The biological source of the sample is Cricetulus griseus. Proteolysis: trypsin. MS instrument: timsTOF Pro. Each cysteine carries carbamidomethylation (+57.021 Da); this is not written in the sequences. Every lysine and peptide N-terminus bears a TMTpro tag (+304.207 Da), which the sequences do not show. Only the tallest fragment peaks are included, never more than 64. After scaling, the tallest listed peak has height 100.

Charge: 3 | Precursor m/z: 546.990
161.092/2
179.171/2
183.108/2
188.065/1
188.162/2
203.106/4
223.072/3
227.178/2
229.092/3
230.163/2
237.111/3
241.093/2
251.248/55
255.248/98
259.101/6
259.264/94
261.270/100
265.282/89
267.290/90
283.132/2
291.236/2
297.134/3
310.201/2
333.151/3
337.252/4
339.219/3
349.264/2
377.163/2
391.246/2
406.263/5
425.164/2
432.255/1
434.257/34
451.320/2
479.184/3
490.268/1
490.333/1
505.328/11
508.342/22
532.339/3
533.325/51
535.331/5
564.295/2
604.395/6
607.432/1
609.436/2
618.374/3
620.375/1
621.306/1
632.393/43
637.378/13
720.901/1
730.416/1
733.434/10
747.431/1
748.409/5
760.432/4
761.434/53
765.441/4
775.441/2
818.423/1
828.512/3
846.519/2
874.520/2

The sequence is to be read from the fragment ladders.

Taking the precursor at m/z 546.990 with its charge of 3+, we get a neutral mass of 1637.948 Da.

For the y series, read from the C-terminus and start from water plus a proton (19.018):
y1 451.320: +432.302 = K(+304.21)
y2 508.342: +57.022 = G
y3 637.378: +129.036 = E
y4 765.441: +128.063 = Q
Gap between the last y ion and the whole peptide (MH+): 873.51 = a gap, left open

Starting from a proton (1.007), the b series reads from the N-terminus:
b1 434.257: +433.250 = E with the terminal +304.21
b2 533.325: +99.068 = V
b3 632.393: +99.068 = V
b4 761.434: +129.041 = E
b5 874.520: +113.086 = L/I

The sequence assigned to this spectrum is EVVEIQEGK, and its computed mass is 1637.949 Da. Caveat: nothing in these steps tells L from I.

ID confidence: 0.99
Assigned peaks: 451.32 (y1), 508.34 (y2), 637.38 (y3), 765.44 (y4), 434.26 (b1), 533.33 (b2), 632.39 (b3), 761.43 (b4), 874.52 (b5), 490.33 (y2-H2O), 747.43 (y4-H2O), 748.41 (y4-NH3), 406.26 (a1), 505.33 (a2), 604.40 (a3), 846.52 (a5)